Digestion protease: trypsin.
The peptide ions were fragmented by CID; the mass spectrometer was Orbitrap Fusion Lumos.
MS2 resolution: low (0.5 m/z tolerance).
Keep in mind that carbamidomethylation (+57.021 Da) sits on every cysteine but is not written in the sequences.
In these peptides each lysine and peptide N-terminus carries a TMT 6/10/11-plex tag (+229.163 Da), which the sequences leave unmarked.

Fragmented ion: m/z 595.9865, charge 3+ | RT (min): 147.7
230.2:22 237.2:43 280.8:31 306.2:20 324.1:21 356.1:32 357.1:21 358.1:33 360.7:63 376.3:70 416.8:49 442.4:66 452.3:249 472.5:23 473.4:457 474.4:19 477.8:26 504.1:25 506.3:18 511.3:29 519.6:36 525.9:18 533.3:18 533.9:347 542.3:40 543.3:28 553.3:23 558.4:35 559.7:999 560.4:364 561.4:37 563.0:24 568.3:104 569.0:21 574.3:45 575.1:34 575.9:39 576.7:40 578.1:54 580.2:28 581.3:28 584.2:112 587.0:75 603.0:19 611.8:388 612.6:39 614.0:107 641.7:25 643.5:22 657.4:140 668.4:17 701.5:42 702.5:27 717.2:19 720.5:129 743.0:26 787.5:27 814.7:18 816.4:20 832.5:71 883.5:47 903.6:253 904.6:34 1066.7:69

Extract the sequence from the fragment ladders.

Precursor record: m/z 595.9865 | charge 3+ | neutral mass 1784.938 Da.

y series | from C-terminus | start H2O + H+ (19.018):
y1 376.3: +357.3 = K(+229.16)
y2 473.4: +97.1 = P
y3 560.4: +87.0 = S
y4 720.5: +160.1 = C(+57.02)
y5 883.5: +163.0 = Y
Beyond the last y ion, up to the whole peptide (MH+): 902.4 = a gap of unknown composition

b ions, from the N-terminus, starting at a proton (1.007):
b 701.5: +700.5 = a gap (could be K(+229.16) + N, after taking off the terminal +229.16, in either order)
b 832.5: +131.0 = M
b 903.6: +71.1 = A
b 1066.7: +163.1 = Y

These steps get as far as [gap 700.5]MAYCSPK, leaving the gaps open.

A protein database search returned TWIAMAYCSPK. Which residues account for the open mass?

- (tmt)-TWIA: calculated 700.411, observed 700.5
The peptide's calculated mass is 1784.936 Da.

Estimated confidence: firm, 99%
Peak assignments:
m/z 376.3: y1
m/z 473.4: y2
m/z 560.4: y3
m/z 720.5: y4
m/z 360.7: y4++
m/z 883.5: y5
m/z 442.4: y5++
m/z 477.8: y6++
m/z 701.5: b4
m/z 832.5: b5
m/z 416.8: b5++
m/z 903.6: b6
m/z 452.3: b6++
m/z 1066.7: b7
m/z 533.9: b7++
m/z 614.0: b8++
m/z 657.4: b9++
m/z 474.4: y2 iso1
m/z 561.4: y3 iso1
m/z 904.6: b6 iso1